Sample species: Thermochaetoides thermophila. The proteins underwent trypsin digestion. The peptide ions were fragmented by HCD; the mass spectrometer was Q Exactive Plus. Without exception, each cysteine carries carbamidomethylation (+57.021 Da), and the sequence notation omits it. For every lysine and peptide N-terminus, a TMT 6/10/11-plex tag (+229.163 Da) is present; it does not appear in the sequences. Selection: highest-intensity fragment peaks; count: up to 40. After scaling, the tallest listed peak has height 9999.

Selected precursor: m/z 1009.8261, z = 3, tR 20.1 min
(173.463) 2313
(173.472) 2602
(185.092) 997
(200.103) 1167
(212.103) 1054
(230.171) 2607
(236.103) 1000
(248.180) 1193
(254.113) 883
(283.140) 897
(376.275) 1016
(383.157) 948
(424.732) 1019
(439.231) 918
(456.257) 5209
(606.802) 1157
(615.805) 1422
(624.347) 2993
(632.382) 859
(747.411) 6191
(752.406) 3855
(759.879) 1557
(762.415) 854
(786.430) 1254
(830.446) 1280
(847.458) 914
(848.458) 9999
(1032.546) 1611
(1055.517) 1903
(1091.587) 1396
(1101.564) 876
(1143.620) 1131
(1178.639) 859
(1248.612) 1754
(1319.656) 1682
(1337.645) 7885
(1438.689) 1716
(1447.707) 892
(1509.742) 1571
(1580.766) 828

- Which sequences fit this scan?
  - TSLTDTPSSEAQAATPNASTDQPAPPSR	0.99

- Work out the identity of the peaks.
  185.092 is PS internal | 200.103 is AQ internal | 212.103 is PN internal | 230.171 is intact tag | 283.140 is PNA internal | 439.231 is y4-NH3 | 456.257 is y4 | 624.347 is y6 | 632.382 is b4 | 747.411 is b5 | 752.406 is y7 | 830.446 is b6-H2O | 848.458 is b6 | 1032.546 is b8 | 1055.517 is y10 | 1101.564 is b9-H2O | 1248.612 is b10 | 1319.656 is b11 | 1337.645 is y13 | 1438.689 is y14 | 1447.707 is b12 | 1509.742 is y15 | 1580.766 is y16

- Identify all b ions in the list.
  b4, b5, b6, b8, b10, b11 and b12.

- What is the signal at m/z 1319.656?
  m/z 1319.656 is identified as b11, representing the first 11 residues (TSLTDTPSSEA), charge 1+.

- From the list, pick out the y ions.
  y4, y6, y7, y10, y13, y14, y15 and y16.